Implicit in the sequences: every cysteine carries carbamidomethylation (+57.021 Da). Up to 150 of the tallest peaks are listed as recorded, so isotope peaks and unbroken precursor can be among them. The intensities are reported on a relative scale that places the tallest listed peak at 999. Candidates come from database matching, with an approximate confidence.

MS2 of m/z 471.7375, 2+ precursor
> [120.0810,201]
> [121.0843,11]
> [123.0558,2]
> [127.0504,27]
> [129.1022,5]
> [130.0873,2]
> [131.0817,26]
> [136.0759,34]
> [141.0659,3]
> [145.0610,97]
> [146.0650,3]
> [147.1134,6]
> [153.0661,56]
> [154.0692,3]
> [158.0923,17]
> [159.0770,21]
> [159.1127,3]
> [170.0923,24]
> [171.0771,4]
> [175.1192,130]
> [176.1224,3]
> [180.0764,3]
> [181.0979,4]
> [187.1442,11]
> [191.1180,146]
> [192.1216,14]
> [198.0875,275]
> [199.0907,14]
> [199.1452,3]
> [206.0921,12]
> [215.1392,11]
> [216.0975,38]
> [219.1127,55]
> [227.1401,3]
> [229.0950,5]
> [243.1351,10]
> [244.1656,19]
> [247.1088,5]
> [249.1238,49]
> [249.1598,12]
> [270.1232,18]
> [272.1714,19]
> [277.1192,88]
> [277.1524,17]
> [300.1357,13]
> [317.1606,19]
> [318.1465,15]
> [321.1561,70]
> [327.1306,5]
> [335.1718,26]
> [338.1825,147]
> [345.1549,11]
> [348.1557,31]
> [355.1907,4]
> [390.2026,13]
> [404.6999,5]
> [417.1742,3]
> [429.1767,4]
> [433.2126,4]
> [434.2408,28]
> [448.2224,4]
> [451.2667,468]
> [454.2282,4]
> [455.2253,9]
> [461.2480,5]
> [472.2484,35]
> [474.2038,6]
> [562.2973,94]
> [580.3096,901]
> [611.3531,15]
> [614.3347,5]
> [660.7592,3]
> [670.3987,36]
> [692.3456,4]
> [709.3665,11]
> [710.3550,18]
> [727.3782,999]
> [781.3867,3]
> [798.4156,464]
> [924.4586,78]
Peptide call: GSAFELYR - near certain
Calculated mass: 941.4607 Da
Precursor error: -0.2 ppm
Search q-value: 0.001
Neutral mass: 941.460 Da
Ion assignments: immonium F (120.08), immonium F iso1 (121.08), b2-H2O (127.05), SA-CO internal (131.08), immonium Y (136.08), SA-H2O internal (141.07), b2 (145.06), b2 iso1 (146.07), y1-NH3 (158.09), SA internal (159.08), y1 (175.12), y1 iso1 (176.12), AF-CO internal (191.12), AF-CO internal iso1 (192.12), b3-H2O (198.09), b3-H2O iso1 (199.09), EL-CO internal (215.14), b3 (216.10), AF internal (219.11), EL internal (243.14), FE-CO internal (249.12), LY-CO internal (249.16), FE internal (277.12), LY internal (277.15), y2-NH3 (321.16), y2 (338.18), b4-H2O (345.15), AFE internal (348.16), y5-H2O++ (355.19), FEL internal (390.20), y3-NH3 (434.24), y3 (451.27), b5-H2O (474.20), y4-H2O (562.30), y4 (580.31), y5-H2O (709.37), y5-NH3 (710.36), y5 (727.38), y6-NH3 (781.39), y6 (798.42)

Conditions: Organisms in this study: Spodoptera frugiperda and Trichoplusia ni. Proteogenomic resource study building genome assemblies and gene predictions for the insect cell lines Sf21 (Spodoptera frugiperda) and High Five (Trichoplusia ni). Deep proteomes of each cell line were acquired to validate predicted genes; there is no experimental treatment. Protease used: trypsin. These are deconvoluted peaks, so an ion of higher charge, the precursor included, can appear at its 1+ m/z.